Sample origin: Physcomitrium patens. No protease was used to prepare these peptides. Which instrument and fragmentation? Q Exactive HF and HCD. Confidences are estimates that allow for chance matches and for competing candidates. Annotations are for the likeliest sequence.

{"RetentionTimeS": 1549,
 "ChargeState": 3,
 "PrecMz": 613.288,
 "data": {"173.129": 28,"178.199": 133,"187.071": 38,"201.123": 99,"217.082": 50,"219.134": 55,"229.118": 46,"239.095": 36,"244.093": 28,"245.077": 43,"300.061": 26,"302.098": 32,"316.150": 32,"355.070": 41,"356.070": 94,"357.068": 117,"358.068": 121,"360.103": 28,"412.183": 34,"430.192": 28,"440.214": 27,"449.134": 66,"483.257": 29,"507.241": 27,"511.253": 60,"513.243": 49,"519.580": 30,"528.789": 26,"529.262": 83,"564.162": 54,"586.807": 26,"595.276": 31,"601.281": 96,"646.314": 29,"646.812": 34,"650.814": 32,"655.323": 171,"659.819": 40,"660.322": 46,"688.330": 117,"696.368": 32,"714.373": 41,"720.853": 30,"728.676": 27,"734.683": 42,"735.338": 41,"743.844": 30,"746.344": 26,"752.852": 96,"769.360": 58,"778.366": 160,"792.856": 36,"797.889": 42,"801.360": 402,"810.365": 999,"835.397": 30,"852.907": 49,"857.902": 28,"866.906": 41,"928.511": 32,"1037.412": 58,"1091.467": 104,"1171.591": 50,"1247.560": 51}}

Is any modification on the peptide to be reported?
Reportable modification: yes; oxidation on M12.

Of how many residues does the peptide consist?
17 amino acid residues.

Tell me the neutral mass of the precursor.
1836.842 Da = 3 × (m/z − 1.00728).

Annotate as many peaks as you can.
y2 +LS: 219.134
b2 +ED: 245.077
b4 +KG: 430.192
b5 +V: 529.262
b7 +GK: 714.373
b9 +TL: 928.511
b10++ +Q: 528.789
b11 +D: 1171.591
b12++ +M(ox): 659.819
b13++ +G: 688.330
b14++ +E: 752.852
b15++ +D: 810.365
b16++ +L: 866.906
y2-H2O: 201.123
y3-H2O: 316.150
b4-H2O: 412.183
b5-H2O: 511.253
b7-H2O: 696.368
b12-H2O++: 650.814
b14-H2O++: 743.844
b15-H2O++: 801.360
b16-H2O++: 857.902
a2: 217.082
internal GE: 187.071
internal DL: 229.118
internal QD: 244.093
internal GED: 302.098
internal DM(ox)GE: 449.134
b12++ isotope: 660.322

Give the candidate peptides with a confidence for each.
EDKGVGKTLQDM(ox)GEDLS
Chance of being right: 0.99
Lower-ranked matches: none

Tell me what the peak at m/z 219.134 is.
What appears at m/z 219.134 is y2, namely the last 2 residues (LS), charge 1+.

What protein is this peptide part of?
Uncharacterized protein (LOC112295848, A0A2K1IWY2), residues 64 to 80.

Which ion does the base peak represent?
The peak at m/z 810.365 belongs to b15++, i.e. the first 15 residues (EDKGVGKTLQDMGED), charge 2+.